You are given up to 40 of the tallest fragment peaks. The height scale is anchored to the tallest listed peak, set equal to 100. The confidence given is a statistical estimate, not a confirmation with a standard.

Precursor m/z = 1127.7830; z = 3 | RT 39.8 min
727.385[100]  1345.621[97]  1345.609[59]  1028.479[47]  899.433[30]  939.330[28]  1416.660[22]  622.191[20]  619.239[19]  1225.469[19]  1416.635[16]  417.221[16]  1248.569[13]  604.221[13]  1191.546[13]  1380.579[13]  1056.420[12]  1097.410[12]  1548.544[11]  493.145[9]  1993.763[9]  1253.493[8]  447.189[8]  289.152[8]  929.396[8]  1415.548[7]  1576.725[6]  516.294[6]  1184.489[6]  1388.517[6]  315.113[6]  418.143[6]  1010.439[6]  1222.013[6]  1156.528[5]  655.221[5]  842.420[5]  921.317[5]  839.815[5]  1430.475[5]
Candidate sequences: {"C[+57.0215]TAC[+57.0215]EPGYTGQYC[+57.0215]EQC[+57.0215]APGYEGDPNVQGGR": "secure, 99%"}
Modified residues: carbamidomethylation on C1, carbamidomethylation on C4, carbamidomethylation on C13 and carbamidomethylation on C16; Elemental formula: C137H201N41O52S4; Calculated monoisotopic mass: 3380.3227 Da; Mass error: +1.3 ppm; Backbone bonds with an ion: 17 of 29; Protein's organism: Mus musculus; Precursor neutral mass: 3380.327 Da; Stretches of unproven order: C1-C4, P6-Y8, T9-G10, E14-C16, P24-N25, Q27-R30
Peak annotations: 417.221 -> y4+; 516.294 -> y5+; 727.385 -> y7+; 842.420 -> y8+; 899.433 -> y9+; 1028.479 -> y10+; 1191.546 -> y11+; 1248.569 -> y12+; 1345.609 -> y13+; 1416.660 -> y14+; 1222.013 -> y22++; 1380.579 -> y25++; 493.145 -> b4+; 622.191 -> b5+; 939.330 -> b8+; 1097.410 -> b10+; 1225.469 -> b11+; 1388.517 -> b12+; 1548.544 -> b13+; 315.113 -> b3-H2O+; 921.317 -> b8-H2O+; 418.143 -> C[+57.0215]EQ internal; 447.189 -> EPGY internal; 619.239 -> PGYEGD internal

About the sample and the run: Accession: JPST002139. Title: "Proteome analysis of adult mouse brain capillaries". Source organism: Mus musculus. Experimental condition: time: adult. Proteins were cut into peptides with trypsin. Spectra from TripleTOF 5600.